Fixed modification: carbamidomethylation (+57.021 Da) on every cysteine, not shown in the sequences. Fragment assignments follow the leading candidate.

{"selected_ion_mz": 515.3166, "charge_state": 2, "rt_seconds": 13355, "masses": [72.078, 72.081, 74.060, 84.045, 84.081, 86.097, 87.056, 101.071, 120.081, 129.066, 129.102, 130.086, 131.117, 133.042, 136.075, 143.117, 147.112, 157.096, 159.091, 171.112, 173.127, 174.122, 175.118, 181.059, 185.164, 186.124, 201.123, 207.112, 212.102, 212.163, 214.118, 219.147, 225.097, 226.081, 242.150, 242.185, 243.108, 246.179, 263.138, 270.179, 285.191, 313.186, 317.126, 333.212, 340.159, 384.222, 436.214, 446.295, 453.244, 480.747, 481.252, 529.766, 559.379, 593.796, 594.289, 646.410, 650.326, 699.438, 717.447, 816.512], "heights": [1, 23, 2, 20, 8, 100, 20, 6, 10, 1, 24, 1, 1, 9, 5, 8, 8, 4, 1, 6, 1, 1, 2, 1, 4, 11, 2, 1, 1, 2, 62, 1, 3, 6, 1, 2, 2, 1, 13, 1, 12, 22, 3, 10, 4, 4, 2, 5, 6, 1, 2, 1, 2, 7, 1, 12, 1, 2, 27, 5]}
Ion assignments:
m/z 147.11: y1
m/z 246.18: y2
m/z 333.21: y3
m/z 446.30: y4
m/z 559.38: y5
m/z 646.41: y6
m/z 717.45: y7
m/z 816.51: y8
m/z 214.12: b2
m/z 313.19: b3
m/z 384.22: b4
m/z 129.10: y1-H2O
m/z 130.09: y1-NH3
m/z 699.44: y7-H2O
m/z 453.24: b5-H2O
m/z 186.12: a2
m/z 285.19: a3
m/z 143.12: internal VA-CO
m/z 171.11: internal VA
m/z 173.13: internal SL-CO
m/z 201.12: internal SL
m/z 72.08: Imm-V
m/z 84.08: Imm-K-NH3
m/z 86.10: Imm-L/I
Call: [+43.0058]-GLVASLISVK, probability 99%
Bonds covered: 8 of 9
From protein: Structural maintenance of chromosomes protein 2 (SMC2, O95347)
Location: 524-533
Stretches of unproven order: G1-L2

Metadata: The biological source of the sample is Homo sapiens. Sample conditions: material: glioblastoma cell line cells. Fragmentation type: HCD.